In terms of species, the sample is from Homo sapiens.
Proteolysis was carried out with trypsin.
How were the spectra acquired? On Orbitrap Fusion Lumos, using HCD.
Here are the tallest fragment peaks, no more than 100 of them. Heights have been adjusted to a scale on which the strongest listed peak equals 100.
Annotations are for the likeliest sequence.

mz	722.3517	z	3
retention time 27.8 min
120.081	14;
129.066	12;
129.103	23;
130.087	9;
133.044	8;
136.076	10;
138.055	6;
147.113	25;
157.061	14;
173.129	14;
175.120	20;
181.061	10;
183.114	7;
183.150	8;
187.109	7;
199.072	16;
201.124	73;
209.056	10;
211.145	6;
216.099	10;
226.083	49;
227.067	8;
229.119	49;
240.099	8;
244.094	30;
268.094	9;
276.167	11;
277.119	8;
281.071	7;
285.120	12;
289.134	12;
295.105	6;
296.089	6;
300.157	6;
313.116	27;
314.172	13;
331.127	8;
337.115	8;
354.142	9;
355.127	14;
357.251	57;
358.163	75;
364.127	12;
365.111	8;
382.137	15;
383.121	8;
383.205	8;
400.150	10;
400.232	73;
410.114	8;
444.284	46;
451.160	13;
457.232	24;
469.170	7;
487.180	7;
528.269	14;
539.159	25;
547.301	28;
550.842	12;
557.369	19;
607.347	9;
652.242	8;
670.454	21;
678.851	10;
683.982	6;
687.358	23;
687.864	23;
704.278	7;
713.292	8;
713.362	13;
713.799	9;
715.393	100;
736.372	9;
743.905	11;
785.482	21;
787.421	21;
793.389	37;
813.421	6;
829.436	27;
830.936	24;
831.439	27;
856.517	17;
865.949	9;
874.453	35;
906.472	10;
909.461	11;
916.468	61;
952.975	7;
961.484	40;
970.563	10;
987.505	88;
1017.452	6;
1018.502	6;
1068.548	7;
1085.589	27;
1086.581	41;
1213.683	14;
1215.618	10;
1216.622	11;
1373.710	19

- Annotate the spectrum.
  357.251 [y3]; 226.083 [b2-H2O]; 444.284 [y4]; 961.484 [y18++]; 874.453 [y16++]; 244.094 [b2]; 831.439 [y15++ 13C]; 313.116 [b3-H2O]; 1085.589 [y10]; 147.113 [y1]; 830.936 [y15++]; 129.103 [y1-H2O]; 687.864 [y12++ 13C]; 687.358 [y12++]; 787.421 [y14++]; 670.454 [y6]; 785.482 [y7]; 557.369 [y5]; 1373.710 [y12]; 856.517 [y8]; 1213.683 [y11]; 743.905 [y13++]; 909.461 [y17-NH3++]; 678.851 [y12-NH3++]; 970.563 [y9]; 400.150 [b4-H2O]; 216.099 [a2]; 607.347 [y11++]; 130.087 [y1-NH3]; 133.044 [C(cam) immonium]; 331.127 [b3]; 227.067 [b2-NH3]; 952.975 [y18-NH3++]; 487.180 [b5-H2O]; 300.157 [int(ADL)]; 1018.502 [y19++]

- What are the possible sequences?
  ENSSSSSIC[+57.0215]KDNADLLSPLK [very high, 99%]